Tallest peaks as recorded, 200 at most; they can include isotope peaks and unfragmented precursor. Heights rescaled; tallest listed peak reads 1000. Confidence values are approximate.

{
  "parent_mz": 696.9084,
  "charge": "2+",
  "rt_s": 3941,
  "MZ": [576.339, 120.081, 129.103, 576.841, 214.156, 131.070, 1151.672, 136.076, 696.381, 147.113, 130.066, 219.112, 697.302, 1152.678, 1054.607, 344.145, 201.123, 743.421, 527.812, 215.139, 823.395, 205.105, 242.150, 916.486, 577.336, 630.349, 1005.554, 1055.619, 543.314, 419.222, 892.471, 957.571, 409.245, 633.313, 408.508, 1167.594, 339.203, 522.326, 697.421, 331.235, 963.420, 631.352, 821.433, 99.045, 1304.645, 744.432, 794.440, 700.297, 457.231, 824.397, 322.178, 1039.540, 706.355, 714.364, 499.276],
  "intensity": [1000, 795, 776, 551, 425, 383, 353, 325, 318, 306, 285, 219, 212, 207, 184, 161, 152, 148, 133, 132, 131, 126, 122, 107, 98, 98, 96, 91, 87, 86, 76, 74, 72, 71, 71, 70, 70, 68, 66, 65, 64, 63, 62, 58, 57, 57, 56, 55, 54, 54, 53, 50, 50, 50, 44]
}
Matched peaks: 147.113 is y1, 331.235 is y3, 543.314 is y5, 630.349 is y6, 957.571 is y9, 1054.607 is y10, 527.812 is y10^2, 1151.672 is y11, 576.339 is y11^2, 242.150 is b2, 339.203 is b3, 129.103 is y1-18, 322.178 is b3-17, 214.156 is a2, 201.123 is int(IS), 215.139 is int(TI), 409.245 is int(LPPT), 522.326 is int(PPTII), 576.841 is y11^2 isotope, 631.352 is y6 isotope, 1055.619 is y10 isotope, 1152.678 is y11 isotope
Proposed peptide: QLPPTIISPDAIK
Probability correct: 0.99
PTMs: none
Chemical formula: C64H109N15O19
Bonds covered: 7 of 12
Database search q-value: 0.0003
From protein: Erythrocyte membrane-associated antigen (PF3D7_0703500, Q8IC35)
Species: Plasmodium falciparum
Residues whose order the peaks leave open: Q1-L2, T5-I7, P9-D10, A11-I12

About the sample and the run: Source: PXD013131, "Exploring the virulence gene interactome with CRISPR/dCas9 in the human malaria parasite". organism=Plasmodium falciparum 3D7. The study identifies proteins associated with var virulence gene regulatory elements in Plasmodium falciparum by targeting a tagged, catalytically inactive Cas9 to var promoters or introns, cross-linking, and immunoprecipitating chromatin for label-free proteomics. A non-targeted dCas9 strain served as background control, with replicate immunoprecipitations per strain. Conditions of this sample: strain: 3D7. The digestion used trypsin. Measured on Q Exactive HF-X (HCD).